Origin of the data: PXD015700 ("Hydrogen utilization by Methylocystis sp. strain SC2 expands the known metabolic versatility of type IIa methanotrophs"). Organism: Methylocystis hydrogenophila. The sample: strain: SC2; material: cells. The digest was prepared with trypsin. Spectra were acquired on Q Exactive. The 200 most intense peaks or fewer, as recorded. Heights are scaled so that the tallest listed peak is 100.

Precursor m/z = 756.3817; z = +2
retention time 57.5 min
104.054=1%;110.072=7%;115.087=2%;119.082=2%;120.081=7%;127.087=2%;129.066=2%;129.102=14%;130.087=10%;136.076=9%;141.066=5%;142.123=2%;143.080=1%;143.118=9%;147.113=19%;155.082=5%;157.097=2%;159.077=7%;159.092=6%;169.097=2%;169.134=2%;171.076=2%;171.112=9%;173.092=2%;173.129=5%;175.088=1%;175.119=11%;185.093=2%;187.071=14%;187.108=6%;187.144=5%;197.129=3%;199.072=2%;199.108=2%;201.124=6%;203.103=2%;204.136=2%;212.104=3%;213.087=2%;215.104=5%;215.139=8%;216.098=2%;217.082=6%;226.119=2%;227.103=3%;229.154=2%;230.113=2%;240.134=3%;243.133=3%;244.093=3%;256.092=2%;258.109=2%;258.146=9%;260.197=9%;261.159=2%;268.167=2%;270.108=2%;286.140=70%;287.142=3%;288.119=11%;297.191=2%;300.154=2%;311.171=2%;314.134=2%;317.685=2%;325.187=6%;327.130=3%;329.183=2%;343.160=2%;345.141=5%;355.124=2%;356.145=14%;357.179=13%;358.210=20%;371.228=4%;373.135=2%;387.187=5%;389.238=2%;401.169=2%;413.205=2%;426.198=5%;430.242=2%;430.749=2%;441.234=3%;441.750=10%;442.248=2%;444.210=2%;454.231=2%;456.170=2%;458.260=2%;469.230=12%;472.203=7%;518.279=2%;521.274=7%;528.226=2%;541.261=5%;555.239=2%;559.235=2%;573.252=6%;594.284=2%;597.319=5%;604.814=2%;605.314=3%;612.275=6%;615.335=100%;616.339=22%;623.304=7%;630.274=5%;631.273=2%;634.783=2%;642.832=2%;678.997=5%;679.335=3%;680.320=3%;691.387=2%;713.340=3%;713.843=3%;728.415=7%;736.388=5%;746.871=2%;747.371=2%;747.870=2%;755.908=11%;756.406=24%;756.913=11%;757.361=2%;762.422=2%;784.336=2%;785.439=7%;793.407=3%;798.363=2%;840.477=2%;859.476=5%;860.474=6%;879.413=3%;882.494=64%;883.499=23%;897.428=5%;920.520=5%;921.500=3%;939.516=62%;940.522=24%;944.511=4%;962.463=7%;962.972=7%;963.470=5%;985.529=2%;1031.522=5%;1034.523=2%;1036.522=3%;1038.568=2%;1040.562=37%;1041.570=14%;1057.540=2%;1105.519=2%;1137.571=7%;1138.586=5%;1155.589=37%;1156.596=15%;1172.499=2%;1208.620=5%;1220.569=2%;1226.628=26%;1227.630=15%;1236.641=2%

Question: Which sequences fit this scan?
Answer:
#1 ADVADTGPGLPEEIK (firm, 99%)

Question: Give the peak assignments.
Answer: 127.087 int. GP-CO, 129.102 y1-H2O, 130.087 y1-NH3, 143.118 int. VA-CO, 147.113 y1, 155.082 int. GP, 159.077 a2, 171.112 int. VA, 187.071 b2, 187.108 int. DV-CO, 199.072 int. DT-H2O, 199.108 int. PE-CO, 212.104 int. GPG, 215.104 int. DV, 215.139 int. EI-CO, 217.082 int. DT, 227.103 int. PE, 243.133 int. EI, 258.146 a3, 260.197 y2, 268.167 int. PGL, 270.108 int. ADT-H2O, 286.140 b3, 287.142 b3 iso1, 288.119 int. ADT, 325.187 int. GPGL, 329.183 a4, 345.141 int. ADTG, 356.145 int. PEE, 357.179 b4, 371.228 y3-H2O, 387.187 int. VADT, 389.238 y3, 401.169 int. DVAD, 441.750 y8^2+, 442.248 y8^2+ iso1, 444.210 a5, 469.230 int. LPEE, 472.203 b5, 518.279 y4, 555.239 b6-H2O, 573.252 b6, 597.319 y5-H2O, 604.814 y12-H2O^2+, 605.314 y12-H2O^2+ iso1, 615.335 y5, 616.339 y5 iso1, 623.304 int. PGLPEE, 630.274 b7, 631.273 b7 iso1, 728.415 y6, 785.439 y7, 879.413 b10-H2O, 882.494 y8, 883.499 y8 iso1, 897.428 b10, 921.500 y9-H2O, 939.516 y9, 940.522 y9 iso1, 1040.562 y10, 1041.570 y10 iso1, 1105.519 b12-H2O, 1137.571 y11-H2O, 1155.589 y11, 1156.596 y11 iso1, 1208.620 y12-H2O, 1226.628 y12, 1227.630 y12 iso1

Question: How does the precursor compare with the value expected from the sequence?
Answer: Taking 756.3830 as the calculated m/z, the error equals -1.8 ppm.

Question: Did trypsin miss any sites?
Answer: The peptide contains none.